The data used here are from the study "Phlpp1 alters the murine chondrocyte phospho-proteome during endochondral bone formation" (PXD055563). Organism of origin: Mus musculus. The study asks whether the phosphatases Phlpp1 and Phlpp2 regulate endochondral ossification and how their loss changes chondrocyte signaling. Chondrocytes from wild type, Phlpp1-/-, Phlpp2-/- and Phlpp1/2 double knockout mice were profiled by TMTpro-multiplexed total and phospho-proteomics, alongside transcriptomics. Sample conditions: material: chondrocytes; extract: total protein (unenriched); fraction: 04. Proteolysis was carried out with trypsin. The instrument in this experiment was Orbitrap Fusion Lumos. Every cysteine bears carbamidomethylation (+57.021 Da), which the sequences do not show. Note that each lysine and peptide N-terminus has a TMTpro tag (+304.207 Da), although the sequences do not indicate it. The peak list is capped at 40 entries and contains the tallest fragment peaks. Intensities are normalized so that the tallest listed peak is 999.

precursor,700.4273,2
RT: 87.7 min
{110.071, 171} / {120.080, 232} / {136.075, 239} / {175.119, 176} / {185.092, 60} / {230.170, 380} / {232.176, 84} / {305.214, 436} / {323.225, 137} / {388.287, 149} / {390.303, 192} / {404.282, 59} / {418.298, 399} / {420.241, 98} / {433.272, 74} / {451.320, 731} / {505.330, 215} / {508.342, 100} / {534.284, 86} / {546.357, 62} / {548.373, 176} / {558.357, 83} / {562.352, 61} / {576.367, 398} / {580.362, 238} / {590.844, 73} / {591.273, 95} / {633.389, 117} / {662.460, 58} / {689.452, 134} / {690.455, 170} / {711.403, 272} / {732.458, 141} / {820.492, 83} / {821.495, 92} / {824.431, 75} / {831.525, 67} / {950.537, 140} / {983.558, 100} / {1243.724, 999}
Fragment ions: intact tag = 305.214, a1 = 390.303, b1 = 418.298, y1 = 451.320, b2 = 505.330, a3 = 548.373, b3-H2O = 558.357, y2-H2O = 562.352, b3 = 576.367, y2 = 580.362, b4 = 689.452, y3 = 711.403, b5 = 820.492
Best candidate: LSAIMEK
Conf.: near certain
PTMs: only the fixed ones
Calculated monoisotopic mass: 1398.8402 Da
Protein: Adenylate kinase isoenzyme 1 (Ak1, Q9R0Y5)
Taxon: Mus musculus
Neutral mass: 1398.840 Da
Order taken from the database: none